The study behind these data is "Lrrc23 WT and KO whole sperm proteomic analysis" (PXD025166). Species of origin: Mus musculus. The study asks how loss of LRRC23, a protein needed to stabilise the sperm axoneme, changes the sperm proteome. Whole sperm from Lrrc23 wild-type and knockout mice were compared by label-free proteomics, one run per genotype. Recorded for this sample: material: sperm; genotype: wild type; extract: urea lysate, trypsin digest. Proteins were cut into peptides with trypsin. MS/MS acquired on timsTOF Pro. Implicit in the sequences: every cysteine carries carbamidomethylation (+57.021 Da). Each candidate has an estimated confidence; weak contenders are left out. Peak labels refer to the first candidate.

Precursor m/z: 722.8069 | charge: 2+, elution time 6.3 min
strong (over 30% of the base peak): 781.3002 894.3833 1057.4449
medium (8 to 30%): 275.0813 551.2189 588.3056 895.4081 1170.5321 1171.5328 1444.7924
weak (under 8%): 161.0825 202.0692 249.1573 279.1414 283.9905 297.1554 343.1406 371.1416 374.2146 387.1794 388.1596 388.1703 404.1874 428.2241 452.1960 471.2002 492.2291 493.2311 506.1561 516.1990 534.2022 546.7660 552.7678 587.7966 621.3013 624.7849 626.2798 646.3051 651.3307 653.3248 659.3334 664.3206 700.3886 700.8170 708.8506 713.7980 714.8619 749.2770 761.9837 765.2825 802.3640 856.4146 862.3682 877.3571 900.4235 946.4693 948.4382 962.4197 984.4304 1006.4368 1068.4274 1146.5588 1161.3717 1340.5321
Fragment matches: 275.0813 = b2, 371.1416 = b3-17, 388.1596 = b3, 388.1703 = y3-17, 492.2291 = y4, 506.1561 = int. CESE, 534.2022 = b4-17, 551.2189 = b4, 646.3051 = b5-18, 713.7980 = p-18^2, 781.3002 = y6, 877.3571 = y7-17, 894.3833 = y7, 1057.4449 = y8, 1170.5321 = y9, 1171.5328 = y9+i
Proposed sequence: NCIYICESEEK
Estimated probability: 99%
Also possible: none in contention
Mods: only the fixed ones; Elemental formula: C59H93N15O23S2; Precursor mass error: -1.2 ppm; Matched intensity: 62%; Protein: Adenylate kinase 9 (Ak9, G3UYQ4); Position in protein: 1739-1749; Species: Mus musculus; Measured neutral mass: 1443.599 Da; Order not fixed by the main ion series: N1-C2, C6-E7, S8-K11